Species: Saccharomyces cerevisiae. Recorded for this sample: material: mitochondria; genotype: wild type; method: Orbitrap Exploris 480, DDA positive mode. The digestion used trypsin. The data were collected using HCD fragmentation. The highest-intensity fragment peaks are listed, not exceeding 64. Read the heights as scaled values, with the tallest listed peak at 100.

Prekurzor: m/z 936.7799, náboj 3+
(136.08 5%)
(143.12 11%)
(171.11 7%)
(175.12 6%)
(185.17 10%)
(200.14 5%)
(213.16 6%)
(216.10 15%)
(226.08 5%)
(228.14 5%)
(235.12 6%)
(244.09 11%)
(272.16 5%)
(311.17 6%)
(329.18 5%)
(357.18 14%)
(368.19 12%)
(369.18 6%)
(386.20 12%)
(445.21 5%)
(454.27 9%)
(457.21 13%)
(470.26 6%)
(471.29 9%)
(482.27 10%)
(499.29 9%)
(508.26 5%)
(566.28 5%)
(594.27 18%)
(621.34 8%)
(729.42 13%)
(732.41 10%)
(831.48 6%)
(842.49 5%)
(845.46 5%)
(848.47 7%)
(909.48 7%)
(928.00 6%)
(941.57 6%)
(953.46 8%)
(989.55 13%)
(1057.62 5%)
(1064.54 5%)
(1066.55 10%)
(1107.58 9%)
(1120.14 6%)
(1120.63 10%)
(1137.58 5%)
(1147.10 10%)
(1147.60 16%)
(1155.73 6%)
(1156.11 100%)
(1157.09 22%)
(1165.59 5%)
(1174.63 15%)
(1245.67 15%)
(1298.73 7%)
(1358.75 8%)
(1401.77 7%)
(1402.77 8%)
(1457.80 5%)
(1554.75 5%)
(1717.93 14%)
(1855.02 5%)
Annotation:
136.08 → imm(Y)
175.12 → y1+
311.17 → y5++
508.26 → y4+
621.34 → y5+
848.47 → y7+
1064.54 → y9+
1165.59 → y10+
1554.75 → y13+
Sequence: DDPAFEVPHVFPEYTTDNIITMTR
How sure: strong, 90%
Modifications: none
Calculated monoisotopic mass: 2807.3112 Da
Mass error: +2.4 ppm
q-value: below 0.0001
Source protein: Atypical kinase COQ8, mitochondrial (COQ8, P27697)